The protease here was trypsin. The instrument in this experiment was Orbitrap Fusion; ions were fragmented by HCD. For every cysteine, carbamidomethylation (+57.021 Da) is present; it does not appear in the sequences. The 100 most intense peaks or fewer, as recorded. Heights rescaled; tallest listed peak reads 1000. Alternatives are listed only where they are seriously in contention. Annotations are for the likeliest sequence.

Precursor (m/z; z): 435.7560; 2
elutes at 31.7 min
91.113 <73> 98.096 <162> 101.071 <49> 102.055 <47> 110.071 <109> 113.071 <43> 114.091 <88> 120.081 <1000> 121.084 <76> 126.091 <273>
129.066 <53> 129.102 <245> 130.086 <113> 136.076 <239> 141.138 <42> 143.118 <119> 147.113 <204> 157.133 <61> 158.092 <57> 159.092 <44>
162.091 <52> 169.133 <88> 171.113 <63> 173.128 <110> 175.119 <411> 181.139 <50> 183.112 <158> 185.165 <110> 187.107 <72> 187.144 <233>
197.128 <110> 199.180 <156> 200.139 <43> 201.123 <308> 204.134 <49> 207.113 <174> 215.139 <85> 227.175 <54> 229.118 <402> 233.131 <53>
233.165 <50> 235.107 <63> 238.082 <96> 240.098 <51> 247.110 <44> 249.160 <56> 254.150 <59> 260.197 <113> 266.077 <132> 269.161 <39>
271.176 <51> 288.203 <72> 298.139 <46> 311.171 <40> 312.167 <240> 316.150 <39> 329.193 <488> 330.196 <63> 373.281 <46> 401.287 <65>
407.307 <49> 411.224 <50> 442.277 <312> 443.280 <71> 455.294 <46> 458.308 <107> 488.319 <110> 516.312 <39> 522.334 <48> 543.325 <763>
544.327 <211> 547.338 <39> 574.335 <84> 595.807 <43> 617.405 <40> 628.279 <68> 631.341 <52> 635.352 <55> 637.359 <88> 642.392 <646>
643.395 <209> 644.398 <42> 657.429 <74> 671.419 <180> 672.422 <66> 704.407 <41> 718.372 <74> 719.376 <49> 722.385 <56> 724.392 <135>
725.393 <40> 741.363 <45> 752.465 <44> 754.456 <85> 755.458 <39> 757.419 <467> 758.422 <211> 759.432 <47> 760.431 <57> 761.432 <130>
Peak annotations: y1 175.119 | y3 329.193 | y4 442.277 | y5 543.325 | y6 642.392 | y7 757.419 | b2 229.118 | y1-NH3 158.092 | y3-NH3 312.167 | b4-H2O 411.224 | a2 201.123 | internal-DVT-H2O 298.139 | internal-DVT 316.150 | y3 iso1 330.196 | y4 iso1 443.280 | y5 iso1 544.327 | y6 iso1 643.395 | y6 iso2 644.398 | y7 iso1 758.422 | y7 iso2 759.432
Sequence: IDVTLPGR
Confidence: confident
PTMs: none
Calculated monoisotopic mass: 869.4971 Da
Error: +0.4 ppm
Bond coverage: 6 of 7
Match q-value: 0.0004
Observed mass: 869.497 Da